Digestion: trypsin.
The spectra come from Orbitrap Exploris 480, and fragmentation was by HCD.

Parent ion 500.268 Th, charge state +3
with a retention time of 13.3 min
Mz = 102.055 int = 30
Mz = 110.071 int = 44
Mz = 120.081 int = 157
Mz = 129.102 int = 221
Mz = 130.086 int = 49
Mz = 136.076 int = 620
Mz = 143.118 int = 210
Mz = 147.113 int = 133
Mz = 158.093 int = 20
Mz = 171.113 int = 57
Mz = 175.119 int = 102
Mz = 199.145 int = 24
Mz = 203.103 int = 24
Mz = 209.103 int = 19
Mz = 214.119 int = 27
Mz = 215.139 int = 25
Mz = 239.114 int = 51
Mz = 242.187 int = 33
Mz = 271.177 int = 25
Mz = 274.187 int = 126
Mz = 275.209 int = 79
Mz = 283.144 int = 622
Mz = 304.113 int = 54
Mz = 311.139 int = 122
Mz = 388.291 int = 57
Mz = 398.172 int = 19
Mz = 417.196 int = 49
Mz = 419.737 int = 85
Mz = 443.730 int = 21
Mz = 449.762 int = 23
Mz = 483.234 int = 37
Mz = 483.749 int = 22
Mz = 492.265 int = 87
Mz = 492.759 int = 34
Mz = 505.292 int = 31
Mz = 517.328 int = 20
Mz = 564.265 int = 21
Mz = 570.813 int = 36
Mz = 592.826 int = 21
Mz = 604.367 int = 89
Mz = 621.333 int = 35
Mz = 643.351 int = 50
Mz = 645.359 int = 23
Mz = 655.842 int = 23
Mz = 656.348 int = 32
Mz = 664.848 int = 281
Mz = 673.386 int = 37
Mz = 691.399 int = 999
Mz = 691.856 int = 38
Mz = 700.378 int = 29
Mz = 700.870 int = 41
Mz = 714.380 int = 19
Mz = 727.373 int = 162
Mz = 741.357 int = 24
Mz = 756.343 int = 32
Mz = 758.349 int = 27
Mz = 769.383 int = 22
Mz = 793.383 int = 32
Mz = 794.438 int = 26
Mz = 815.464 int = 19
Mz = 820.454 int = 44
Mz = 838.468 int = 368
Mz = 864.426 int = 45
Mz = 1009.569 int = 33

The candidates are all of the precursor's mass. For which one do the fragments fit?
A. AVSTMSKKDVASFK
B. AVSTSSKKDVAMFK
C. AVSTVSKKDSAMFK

A
A count of matched b and y ions gives 9 for A, 6 for B and 7 for C.

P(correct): 99%
Identified fragments: 147.113 = y1, 794.438 = y7, 1009.569 = y9, 505.292 = y9++, 570.813 = y10++, 621.333 = y11++, 664.848 = y12++, 714.380 = y13++, 171.113 = b2, 129.102 = y1-H2O, 130.086 = y1-NH3, 655.842 = y12-H2O++, 143.118 = a2, 120.081 = immonium F, 656.348 = y12-H2O++ isotope